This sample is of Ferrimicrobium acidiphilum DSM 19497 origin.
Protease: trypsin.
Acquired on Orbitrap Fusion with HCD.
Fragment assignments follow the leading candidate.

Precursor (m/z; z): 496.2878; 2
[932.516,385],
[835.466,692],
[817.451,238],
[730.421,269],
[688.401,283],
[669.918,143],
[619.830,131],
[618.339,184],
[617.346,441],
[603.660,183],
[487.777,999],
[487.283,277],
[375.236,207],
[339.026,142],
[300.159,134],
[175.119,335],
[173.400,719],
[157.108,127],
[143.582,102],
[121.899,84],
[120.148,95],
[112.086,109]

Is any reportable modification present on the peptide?
Nope.

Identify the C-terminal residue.
Arginine, i.e. R.

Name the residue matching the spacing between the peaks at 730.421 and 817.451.
Observed 87.030, residue mass 87.032, matched to serine (S).

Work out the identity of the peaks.
- y1 +R, 175.119
- y3 +LS, 375.236
- y6 +IAE, 688.401
- y7 +F, 835.466
- b5, 617.346
- b6 +L, 730.421
- b7 +S, 817.451
- y1-H2O, 157.108
- p-H2O^2+, 487.283
- p-NH3^2+, 487.777
- R-NH3 immonium, 112.086

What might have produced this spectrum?
RFIAELSR
Confidence: near certain, 99%

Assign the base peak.
m/z 487.777: p-NH3^2+, the whole peptide after loss of ammonia.

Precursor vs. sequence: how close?
By calculation the m/z is 496.2878, which means an error of 0.0 ppm.